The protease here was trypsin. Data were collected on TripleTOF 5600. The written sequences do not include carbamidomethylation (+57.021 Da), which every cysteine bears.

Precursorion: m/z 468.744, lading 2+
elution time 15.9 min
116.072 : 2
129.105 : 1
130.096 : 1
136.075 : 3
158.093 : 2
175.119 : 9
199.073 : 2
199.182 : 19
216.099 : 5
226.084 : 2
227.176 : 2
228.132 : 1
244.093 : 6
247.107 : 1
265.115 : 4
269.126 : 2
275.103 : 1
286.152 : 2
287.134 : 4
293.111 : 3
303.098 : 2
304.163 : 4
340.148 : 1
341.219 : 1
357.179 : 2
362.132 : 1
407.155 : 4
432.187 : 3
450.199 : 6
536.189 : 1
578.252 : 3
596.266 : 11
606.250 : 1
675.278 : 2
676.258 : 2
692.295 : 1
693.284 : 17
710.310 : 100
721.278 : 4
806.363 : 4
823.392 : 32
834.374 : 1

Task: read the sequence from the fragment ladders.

With m/z 468.744 and charge 2+, the precursor has a neutral mass of 935.473 Da.

We read the y series from the C-terminus, starting from water plus a proton (19.018):
y1 175.119: +156.101 = R
y2 304.163: +129.044 = E
y4 596.266: +292.103 = perhaps E + Y (order unknown)
y5 710.310: +114.044 = N
y6 823.392: +113.082 = L/I
What remains between the final y ion and the whole peptide (MH+)? 113.09 = L/I

b series read N-terminus first; origin at a proton (1.007):
b2 227.176: +226.169 = maybe L/I + L/I
b3 341.219: +114.043 = N

What the steps support is LLN(292.103 Da)ER; they leave the rest open. L = Leu or Ile.

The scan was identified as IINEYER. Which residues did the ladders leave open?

Gap 292.103 -> EY (292.106)
Its calculated mass is 935.471 Da, and the precursor gives 935.473.

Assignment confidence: 99%
Annotated peaks: 710.31 y5; 823.39 y6; 199.18 a2; 693.28 y5-NH3; 596.27 y4; 175.12 y1; 450.20 y3-NH3; 244.09 internal NE; 216.10 internal NE-CO; 806.36 y6-NH3; 407.16 internal NEY; 304.16 y2; 287.13 y2-NH3; 136.08 imm(Y); 293.11 internal EY; 578.25 y4-H2O; 227.18 b2; 226.08 internal NE-H2O; 357.18 internal INE; 158.09 y1-NH3; 286.15 y2-H2O; 228.13 internal IN; 275.10 internal EY-H2O; 692.30 y5-H2O; 341.22 b3